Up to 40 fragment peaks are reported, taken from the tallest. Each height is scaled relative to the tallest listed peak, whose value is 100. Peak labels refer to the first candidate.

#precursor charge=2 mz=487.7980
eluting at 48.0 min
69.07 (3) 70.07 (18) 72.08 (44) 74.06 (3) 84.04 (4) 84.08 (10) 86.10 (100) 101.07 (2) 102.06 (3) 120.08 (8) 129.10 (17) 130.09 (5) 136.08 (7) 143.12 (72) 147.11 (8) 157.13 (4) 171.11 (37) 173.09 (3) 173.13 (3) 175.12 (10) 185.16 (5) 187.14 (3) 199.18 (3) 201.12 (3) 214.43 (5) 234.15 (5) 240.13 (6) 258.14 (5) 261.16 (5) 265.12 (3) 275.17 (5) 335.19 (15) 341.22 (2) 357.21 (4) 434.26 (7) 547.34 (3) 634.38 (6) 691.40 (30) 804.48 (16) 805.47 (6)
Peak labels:
y1 +K	147.11
y2 +S	234.15
y3 +T	335.19
y4 +V	434.26
y5 +L	547.34
y6 +S	634.38
y7 +G	691.40
y8 +I	804.48
b2 +AV	171.11
b4 +IG	341.22
y1-18	129.10
y1-17	130.09
a2	143.12
int. SL-28	173.13
int. SL	201.12
int. IGS-18	240.13
int. IGS	258.14
int. VIGS	357.21
imm V	72.08
imm T	74.06
imm K-17	84.08
imm L/I	86.10
Best match: AVIGSLVTSK
Certainty: firm, 99%
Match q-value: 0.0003

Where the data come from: The study isolates and characterises a virophage (PgVV-14T) that co-infects the alga Phaeocystis globosa together with the giant virus PgV-14T. Proteomics was done on purified viral particles, a virophage-only lysate, and infected versus control cells at early, middle and late infection (4, 6 and 8 h). Digestion enzyme: trypsin. Peptide fragmentation: HCD.